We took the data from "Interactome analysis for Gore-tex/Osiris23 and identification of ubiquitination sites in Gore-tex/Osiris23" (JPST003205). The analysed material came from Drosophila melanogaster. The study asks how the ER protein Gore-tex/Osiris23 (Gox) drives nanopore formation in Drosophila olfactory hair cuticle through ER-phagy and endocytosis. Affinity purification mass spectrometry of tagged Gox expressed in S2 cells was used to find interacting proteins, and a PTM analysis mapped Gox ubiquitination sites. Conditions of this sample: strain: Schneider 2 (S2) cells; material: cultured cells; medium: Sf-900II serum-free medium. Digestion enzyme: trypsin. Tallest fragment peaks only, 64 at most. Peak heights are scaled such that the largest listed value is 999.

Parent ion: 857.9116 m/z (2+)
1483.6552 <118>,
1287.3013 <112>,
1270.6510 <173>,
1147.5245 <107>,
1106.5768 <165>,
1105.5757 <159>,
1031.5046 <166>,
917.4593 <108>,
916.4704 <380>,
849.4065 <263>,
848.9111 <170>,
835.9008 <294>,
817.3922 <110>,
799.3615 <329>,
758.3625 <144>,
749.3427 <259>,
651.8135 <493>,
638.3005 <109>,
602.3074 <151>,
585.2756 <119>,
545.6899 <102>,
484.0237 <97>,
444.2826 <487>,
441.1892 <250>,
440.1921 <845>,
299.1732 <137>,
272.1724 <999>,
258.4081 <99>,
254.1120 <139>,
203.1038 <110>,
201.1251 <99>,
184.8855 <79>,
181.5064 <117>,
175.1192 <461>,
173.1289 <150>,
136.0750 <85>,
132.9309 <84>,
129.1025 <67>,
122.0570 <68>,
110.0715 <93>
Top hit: SLPDRDDVNTPGSWR
ID confidence: 99%
Molecular formula: C72H111N23O26
Calculated monoisotopic mass: 1713.8071 Da
Cleavages seen: 7 of 14
Source protein: Eukaryotic initiation factor 4B (eIF4B, Q7PLL3)
Location: 212-226
Neutral mass: 1713.809 Da
Fragment assignments:
y1: 175.1192
y5: 602.3074
y7: 817.3922
y8: 916.4704
y9: 1031.5046
y11²⁺: 651.8135
b2: 201.1251
b7: 799.3615
y5-NH3: 585.2756
y13-NH3²⁺: 749.3427
a2: 173.1289
parent-H2O²⁺: 848.9111
parent-NH3²⁺: 849.4065